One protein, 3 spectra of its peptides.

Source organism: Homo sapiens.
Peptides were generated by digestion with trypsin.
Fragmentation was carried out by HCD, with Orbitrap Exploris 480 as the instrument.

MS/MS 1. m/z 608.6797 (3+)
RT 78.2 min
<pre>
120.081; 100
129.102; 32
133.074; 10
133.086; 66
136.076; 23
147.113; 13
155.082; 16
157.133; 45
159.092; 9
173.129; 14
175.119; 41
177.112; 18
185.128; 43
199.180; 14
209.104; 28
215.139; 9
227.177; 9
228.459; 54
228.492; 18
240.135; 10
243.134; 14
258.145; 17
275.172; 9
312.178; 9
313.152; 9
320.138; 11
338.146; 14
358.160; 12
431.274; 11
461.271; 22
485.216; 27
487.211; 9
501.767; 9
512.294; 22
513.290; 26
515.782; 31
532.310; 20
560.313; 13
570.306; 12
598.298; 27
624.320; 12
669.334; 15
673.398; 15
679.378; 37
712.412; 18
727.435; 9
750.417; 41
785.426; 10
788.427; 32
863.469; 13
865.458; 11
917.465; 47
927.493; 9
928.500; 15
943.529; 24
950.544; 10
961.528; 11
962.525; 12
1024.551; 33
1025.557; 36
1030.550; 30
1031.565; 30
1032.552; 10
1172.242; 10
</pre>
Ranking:
- KLVGLESFSLAFASVQK | 0.99
Matched peaks: 120.08: F immonium; 129.10: y1-H2O; 147.11: y1; 258.15: y2-NH3; 275.17: y2; 461.27: y4; 532.31: y5; 679.38: y6; 727.44: b7; 750.42: y7; 943.53: b9-H2O; 961.53: b9; 962.53: b9 13C

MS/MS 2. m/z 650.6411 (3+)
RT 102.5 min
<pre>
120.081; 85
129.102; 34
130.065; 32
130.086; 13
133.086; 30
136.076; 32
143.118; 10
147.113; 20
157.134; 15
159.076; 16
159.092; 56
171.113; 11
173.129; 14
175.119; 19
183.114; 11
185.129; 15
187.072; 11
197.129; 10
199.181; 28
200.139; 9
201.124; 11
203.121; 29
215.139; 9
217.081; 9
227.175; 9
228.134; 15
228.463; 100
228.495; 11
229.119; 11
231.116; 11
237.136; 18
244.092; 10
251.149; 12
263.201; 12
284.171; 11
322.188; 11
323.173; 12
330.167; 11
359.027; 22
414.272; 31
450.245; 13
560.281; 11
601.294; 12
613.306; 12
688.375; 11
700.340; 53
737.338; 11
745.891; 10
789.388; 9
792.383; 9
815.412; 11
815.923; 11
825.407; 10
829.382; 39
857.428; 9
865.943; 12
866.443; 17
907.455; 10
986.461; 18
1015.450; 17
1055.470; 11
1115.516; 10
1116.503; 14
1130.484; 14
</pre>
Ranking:
- MVTDIFLDWESYQFR | 0.99
Matched peaks: 120.08: F immonium; 136.08: Y immonium; 159.09: W immonium; 175.12: y1; 203.12: a2; 231.12: b2; 322.19: y2; 330.17: internal-TDI; 450.25: y3; 560.28: b5; 613.31: y4; 700.34: y5; 829.38: y6; 1015.45: y7; 1130.48: y8

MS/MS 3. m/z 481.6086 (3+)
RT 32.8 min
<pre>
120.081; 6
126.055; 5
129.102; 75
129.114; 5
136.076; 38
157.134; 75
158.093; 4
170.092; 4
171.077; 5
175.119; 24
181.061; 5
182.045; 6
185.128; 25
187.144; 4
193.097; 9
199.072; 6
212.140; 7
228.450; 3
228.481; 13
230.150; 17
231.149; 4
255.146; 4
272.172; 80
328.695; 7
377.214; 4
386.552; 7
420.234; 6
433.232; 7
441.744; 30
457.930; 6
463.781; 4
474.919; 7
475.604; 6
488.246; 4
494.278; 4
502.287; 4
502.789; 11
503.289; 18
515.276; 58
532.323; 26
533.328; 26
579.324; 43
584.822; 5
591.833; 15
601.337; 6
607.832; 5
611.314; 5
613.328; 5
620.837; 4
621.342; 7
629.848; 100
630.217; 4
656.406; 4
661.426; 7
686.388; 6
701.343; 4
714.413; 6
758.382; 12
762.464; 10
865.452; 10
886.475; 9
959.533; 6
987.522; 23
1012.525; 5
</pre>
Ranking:
- ALTKFPERVEPR | 0.99
Matched peaks: 120.08: F immonium; 129.11: R immonium; 157.13: a2; 158.09: y1-NH3; 175.12: y1; 185.13: b2; 212.14: internal-TK-H2O; 230.15: internal-TK; 255.15: y2-NH3; 272.17: y2; 328.70: y5++; 386.55: y9+++; 420.23: y10+++; 433.23: y7-NH3++; 441.74: y7++; 457.93: y11+++; 475.60: prec-H2O+++; 515.28: y8++; 579.32: y9++; 611.31: internal-PERVE; 629.85: y10++; 686.39: y11++; 865.45: y7-NH3; 1012.53: y8-NH3

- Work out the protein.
  Small subunit processome component 20 homolog (UTP20, O75691).